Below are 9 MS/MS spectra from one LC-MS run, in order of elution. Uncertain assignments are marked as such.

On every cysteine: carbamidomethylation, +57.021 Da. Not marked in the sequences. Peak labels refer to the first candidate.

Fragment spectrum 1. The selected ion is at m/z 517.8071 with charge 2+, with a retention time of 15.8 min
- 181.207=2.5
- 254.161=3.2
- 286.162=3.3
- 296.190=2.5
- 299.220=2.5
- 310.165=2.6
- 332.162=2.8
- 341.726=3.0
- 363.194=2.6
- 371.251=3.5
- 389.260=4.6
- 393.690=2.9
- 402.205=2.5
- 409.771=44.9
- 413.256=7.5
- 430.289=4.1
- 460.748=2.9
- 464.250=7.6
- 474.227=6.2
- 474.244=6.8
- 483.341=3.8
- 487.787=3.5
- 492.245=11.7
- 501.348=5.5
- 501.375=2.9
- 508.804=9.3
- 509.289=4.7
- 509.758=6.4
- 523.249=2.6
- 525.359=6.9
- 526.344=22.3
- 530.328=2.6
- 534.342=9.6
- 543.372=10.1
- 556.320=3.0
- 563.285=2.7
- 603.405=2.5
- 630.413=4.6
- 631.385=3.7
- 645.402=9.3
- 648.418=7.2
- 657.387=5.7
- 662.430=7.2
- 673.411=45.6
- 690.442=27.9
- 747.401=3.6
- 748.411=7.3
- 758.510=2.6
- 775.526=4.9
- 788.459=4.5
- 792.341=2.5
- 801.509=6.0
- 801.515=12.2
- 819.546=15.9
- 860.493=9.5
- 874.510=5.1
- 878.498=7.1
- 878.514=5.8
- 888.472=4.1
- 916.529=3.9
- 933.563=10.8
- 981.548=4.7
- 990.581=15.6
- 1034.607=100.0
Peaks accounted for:
* 430.289 = y3 +VRR
* 543.372 = y4 +I
* 690.442 = y5 +F
* 409.771 = y6 2+ +K
* 933.563 = y7 +D
* 492.245 = b4
* 860.493 = b7 +IVR
* 413.256 = y3-NH3
* 525.359 = y4-H2O
* 526.344 = y4-NH3
* 673.411 = y5-NH3
* 801.509 = y6-NH3
* 916.529 = y7-NH3
* 464.250 = a4
* 508.804 = parent-H2O 2+
* 1034.607 = parent
Sequence: TDKFIVRR
Est. probability: 0.99
Molecular formula: C46H79N15O12
Bonds covered: 6 of 7
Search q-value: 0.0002
Taxon: Escherichia coli

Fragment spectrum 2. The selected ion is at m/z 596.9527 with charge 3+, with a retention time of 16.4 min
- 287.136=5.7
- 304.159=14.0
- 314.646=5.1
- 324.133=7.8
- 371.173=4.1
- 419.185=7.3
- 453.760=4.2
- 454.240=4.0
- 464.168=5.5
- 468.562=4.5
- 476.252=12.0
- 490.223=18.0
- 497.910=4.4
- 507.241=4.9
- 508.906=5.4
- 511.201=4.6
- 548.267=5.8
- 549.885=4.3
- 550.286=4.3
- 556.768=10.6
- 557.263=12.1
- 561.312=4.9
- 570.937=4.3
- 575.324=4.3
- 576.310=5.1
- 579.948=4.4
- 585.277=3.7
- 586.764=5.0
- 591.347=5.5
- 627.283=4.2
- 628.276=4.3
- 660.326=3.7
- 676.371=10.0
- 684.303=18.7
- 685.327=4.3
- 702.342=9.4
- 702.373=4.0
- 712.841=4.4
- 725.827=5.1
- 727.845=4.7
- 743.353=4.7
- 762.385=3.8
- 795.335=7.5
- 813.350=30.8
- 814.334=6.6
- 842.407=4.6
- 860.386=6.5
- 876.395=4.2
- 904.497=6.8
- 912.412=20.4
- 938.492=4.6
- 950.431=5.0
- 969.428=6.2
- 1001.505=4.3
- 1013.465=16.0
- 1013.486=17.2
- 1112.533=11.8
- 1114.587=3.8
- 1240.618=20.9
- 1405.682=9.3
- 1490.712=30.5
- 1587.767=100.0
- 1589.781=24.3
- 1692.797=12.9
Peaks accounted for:
* 304.159 = y2 +ER
* 419.185 = y3 +D
* 490.223 = y4 +A
* 627.283 = y5 +H
* 684.303 = y6 +G
* 813.350 = y7 +E
* 912.412 = y8 +V
* 1013.465 = y9 +T
* 507.241 = y9 2+
* 1112.533 = y10 +V
* 556.768 = y10 2+
* 1240.618 = y11 +K
* 702.342 = y12 2+ +Y
* 1490.712 = y13 +S
* 1587.767 = y14 +P
* 743.353 = b14 2+
* 287.136 = y2-NH3
* 795.335 = y7-H2O
* 842.407 = y15-H2O 2+
* 476.252 = PSYK internal
Sequence: SNPSYKVTVEGHADER
Est. probability: 0.99
Molecular formula: C75H117N23O28
Bonds covered: 13 of 15
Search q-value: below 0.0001
Taxon: Escherichia coli

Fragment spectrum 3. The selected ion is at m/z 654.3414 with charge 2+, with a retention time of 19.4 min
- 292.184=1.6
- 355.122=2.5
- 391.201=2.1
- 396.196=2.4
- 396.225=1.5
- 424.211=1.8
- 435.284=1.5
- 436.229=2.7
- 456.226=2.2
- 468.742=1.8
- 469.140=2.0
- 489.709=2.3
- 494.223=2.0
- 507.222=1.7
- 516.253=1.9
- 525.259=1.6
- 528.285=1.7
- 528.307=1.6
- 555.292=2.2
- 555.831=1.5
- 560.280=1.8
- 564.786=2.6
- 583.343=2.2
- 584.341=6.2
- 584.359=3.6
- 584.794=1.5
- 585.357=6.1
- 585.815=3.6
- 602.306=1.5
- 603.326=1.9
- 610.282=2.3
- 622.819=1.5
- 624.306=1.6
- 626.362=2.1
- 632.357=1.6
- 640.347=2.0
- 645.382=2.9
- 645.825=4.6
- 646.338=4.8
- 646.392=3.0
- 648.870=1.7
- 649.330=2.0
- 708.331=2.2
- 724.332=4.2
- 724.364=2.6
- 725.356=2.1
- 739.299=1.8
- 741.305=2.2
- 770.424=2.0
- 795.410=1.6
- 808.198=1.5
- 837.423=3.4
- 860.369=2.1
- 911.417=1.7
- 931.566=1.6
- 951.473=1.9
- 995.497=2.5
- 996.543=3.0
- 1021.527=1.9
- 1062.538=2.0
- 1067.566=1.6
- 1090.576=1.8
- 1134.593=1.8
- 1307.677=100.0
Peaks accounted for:
* 584.359 = y6
* 585.815 = y11 2+
* 724.332 = b6
* 837.423 = b7 +I
* 1062.538 = b10 +PGA
* 645.825 = parent-NH3 2+
* 1307.677 = parent
Sequence: HSLRDDIPGAAR
Est. probability: 0.90
Molecular formula: C54H90N20O18
Bonds covered: 4 of 11
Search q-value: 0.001
Taxon: Escherichia coli

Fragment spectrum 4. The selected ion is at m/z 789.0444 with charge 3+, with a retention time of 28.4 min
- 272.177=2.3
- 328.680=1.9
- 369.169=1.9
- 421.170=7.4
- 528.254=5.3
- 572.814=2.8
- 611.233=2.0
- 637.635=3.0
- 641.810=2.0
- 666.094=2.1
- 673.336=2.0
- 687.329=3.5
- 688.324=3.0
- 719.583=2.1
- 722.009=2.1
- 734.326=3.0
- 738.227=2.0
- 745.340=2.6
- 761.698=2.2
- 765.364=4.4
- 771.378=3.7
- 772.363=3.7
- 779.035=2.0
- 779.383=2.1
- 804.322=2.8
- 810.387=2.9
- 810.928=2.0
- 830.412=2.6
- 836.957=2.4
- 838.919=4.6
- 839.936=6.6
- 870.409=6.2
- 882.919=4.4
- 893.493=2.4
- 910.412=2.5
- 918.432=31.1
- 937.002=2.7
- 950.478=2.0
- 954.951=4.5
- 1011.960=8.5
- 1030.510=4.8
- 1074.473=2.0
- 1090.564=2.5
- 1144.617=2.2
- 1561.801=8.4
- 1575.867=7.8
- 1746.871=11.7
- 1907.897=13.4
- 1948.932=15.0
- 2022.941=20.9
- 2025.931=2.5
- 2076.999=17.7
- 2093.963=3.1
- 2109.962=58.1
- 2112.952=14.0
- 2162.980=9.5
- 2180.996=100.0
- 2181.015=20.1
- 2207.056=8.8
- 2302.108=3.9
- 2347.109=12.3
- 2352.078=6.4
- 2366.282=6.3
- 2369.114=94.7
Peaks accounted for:
* 528.254 = y4
* 328.680 = y5 2+ +K
* 771.378 = y6 +D
* 918.432 = y7 +F
* 1144.617 = y9 +LI
* 572.814 = y9 2+
* 1561.801 = y13
* 838.919 = y14 2+ +D
* 1907.897 = y16 +CA
* 2022.941 = y17 +D
* 1011.960 = y17 2+
* 2109.962 = y18 +S
* 2181.015 = y19 +A
* 804.322 = b8
* 830.412 = y14-NH3 2+
* 2162.980 = y19-H2O
* 1948.932 = b18-H2O
Sequence: AIASDCADGMTKLIFDKESHR
Est. probability: 0.99
Molecular formula: C99H161N29O34S2
Bonds covered: 11 of 20
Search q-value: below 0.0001
Taxon: Escherichia coli

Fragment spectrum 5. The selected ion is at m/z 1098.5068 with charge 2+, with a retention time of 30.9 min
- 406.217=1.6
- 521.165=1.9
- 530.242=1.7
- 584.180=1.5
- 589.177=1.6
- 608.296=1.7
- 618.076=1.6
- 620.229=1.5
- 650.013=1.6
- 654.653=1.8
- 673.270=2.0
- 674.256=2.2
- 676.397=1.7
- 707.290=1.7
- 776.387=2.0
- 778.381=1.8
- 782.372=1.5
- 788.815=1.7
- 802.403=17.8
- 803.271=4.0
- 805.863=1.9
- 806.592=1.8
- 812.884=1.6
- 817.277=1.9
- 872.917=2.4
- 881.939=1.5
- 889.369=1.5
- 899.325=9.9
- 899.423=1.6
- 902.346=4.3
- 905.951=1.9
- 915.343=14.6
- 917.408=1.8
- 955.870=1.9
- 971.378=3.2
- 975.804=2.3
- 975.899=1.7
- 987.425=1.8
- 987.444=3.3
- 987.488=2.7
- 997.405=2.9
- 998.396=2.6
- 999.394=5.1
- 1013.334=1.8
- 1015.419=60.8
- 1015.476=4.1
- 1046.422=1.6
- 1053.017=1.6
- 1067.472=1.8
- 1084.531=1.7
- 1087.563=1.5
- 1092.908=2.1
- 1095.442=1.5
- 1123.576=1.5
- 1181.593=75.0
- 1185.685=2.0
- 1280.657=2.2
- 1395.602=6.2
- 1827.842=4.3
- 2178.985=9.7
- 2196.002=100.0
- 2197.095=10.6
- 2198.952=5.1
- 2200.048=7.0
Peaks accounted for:
* 406.217 = y3 +CVK
* 802.403 = y7
* 987.488 = y9 +GQ
* 1084.531 = y10 +P
* 1181.593 = y11 +P
* 1280.657 = y12 +V
* 673.270 = b6
* 1015.419 = b9 +NEV
* 899.325 = b8-NH3
* 997.405 = b9-H2O
* 998.396 = b9-NH3
* 1095.442 = b10-NH3
* 987.425 = a9
* 2196.002 = parent
Sequence: LVDDDDNEVPPGQPGELCVK
Est. probability: 0.90
Molecular formula: C92H146N24O36S
Bonds covered: 7 of 19
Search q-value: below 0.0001
Taxon: Escherichia coli

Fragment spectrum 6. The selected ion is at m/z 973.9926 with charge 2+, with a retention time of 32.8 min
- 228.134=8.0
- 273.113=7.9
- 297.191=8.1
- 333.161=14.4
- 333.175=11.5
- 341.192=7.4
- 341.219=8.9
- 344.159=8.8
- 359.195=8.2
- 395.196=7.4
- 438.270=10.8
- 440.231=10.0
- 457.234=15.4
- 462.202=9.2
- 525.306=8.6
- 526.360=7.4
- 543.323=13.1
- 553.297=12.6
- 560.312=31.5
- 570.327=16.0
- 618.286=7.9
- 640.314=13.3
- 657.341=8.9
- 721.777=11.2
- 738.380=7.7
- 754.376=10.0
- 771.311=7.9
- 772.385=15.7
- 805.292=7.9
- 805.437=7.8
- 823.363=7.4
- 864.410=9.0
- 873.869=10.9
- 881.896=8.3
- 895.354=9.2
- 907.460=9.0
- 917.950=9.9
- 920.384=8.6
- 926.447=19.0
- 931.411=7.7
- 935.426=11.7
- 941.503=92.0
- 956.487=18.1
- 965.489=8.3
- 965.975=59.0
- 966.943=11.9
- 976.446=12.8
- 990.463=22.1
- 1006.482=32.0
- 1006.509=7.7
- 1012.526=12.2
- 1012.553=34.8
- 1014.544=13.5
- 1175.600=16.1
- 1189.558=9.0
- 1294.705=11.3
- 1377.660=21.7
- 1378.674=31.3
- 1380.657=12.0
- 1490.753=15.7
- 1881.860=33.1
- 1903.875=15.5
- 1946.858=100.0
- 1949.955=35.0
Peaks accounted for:
* 333.175 = y3 +EGK
* 560.312 = y5 +QV
* 941.503 = y9
* 1012.553 = y10 +A
* 1175.600 = y11 +Y
* 1377.660 = y13 +SD
* 1490.753 = y14 +I
* 228.134 = b2 +LN
* 457.234 = b5 +SAA
* 570.327 = b6 +I
* 772.385 = b8 +SD
* 1006.482 = b10 +YA
* 553.297 = b6-NH3
* 754.376 = b8-H2O
* 965.489 = parent-NH3 2+
* 341.219 = LQV internal
* 1378.674 = y13 M+1
Sequence: LNSAAISDYAPNGLQVEGK
Est. probability: 0.90
Molecular formula: C84H135N23O30
Bonds covered: 8 of 18
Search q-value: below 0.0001
Taxon: Escherichia coli

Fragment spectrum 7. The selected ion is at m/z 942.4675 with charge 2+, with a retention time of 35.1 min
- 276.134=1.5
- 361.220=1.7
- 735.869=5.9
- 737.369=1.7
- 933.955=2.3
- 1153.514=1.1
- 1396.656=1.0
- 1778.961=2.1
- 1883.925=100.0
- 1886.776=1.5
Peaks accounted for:
* 1153.514 = y9
* 1396.656 = y11 +KD
* 276.134 = b3 +FAG
* 933.955 = parent-NH3 2+
* 1883.925 = parent
Sequence: FAGLVKDFNCEDIISR
Est. probability: 0.60

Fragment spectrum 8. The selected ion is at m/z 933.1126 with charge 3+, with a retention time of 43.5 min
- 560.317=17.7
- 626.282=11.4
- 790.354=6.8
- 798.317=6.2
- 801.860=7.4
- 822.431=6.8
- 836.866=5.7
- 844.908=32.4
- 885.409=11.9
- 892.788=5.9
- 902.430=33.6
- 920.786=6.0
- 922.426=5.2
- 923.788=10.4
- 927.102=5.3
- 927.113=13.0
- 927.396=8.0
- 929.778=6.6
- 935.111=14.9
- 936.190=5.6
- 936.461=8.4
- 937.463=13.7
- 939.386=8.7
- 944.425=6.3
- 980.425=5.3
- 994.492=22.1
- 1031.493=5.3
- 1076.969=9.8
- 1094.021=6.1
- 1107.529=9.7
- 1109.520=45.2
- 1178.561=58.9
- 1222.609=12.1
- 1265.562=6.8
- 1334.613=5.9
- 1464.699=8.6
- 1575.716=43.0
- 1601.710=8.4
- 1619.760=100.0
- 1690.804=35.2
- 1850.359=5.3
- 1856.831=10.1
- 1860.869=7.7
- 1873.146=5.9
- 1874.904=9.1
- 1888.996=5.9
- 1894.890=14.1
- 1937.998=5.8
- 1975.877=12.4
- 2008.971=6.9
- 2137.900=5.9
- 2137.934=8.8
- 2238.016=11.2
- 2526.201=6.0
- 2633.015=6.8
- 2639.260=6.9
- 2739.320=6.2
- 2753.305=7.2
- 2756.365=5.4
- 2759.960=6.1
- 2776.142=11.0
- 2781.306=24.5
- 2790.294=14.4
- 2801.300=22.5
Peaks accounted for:
* 560.317 = y5
* 822.431 = y7 +YV
* 937.463 = y8 +D
* 994.492 = y9 +G
* 1109.520 = y10 +D
* 1222.609 = y11 +L
* 1619.760 = y15
* 1690.804 = y16 +A
* 1894.890 = y18 +GF
* 790.354 = b7
* 1107.529 = b10 +IGF
* 1178.561 = b11 +A
* 1575.716 = b15
* 844.908 = b16 2+ +L
* 902.430 = b17 2+ +D
* 1860.869 = b18 +G
* 1975.877 = b19 +D
* 2238.016 = b21 +YV
* 801.860 = y15-NH3 2+
* 885.409 = b8-H2O
* 922.426 = b18-NH3 2+
* 927.113 = parent-H2O 3+
* 626.282 = PGDQLD internal
Sequence: FDGFVHSIGFAPGDQLDGDYVNAVTR
Est. probability: 0.90
Molecular formula: C126H181N33O40
Bonds covered: 10 of 25
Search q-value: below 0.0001
Taxon: Escherichia coli

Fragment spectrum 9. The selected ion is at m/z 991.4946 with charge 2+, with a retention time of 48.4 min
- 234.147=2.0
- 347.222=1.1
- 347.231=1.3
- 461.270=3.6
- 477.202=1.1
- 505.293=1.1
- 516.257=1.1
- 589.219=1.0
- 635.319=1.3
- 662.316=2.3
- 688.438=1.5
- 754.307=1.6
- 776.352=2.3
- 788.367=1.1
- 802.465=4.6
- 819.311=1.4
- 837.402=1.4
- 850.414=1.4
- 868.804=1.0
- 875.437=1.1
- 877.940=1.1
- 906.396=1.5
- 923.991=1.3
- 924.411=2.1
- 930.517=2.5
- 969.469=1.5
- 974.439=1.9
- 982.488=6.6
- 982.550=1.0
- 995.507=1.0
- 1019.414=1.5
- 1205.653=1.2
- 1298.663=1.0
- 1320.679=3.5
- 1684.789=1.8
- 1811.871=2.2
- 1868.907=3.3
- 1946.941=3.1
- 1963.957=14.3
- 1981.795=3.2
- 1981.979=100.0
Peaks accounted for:
* 234.147 = y2 +SK
* 347.231 = y3 +L
* 461.270 = y4 +N
* 802.465 = y7 +DLL
* 930.517 = y8 +Q
* 1205.653 = y10 +FQ
* 1320.679 = y11 +D
* 877.940 = y15 2+
* 1811.871 = y16 +G
* 1868.907 = y17 +G
* 662.316 = b7
* 924.411 = b9 +DF
* 906.396 = b9-H2O
* 982.488 = parent-H2O 2+
* 1981.979 = parent
Sequence: IGGASFEDFQQDLLNLSK
Est. probability: 0.99
Molecular formula: C88H136N22O30
Bonds covered: 11 of 17
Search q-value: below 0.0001
Taxon: Escherichia coli

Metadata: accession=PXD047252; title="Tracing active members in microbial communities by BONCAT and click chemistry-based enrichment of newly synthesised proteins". The study's record names Saccharomyces cerevisiae and Escherichia coli str. K-12 substr. W3110. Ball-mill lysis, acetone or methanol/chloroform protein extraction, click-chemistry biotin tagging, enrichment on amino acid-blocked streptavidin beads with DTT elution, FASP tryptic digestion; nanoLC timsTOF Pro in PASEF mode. Sample details: extract: newly synthesised protein eluate (amino acid-blocked streptavidin beads). The digestion used trypsin. Instrument for these spectra: Bruker Daltonics timsTOF series.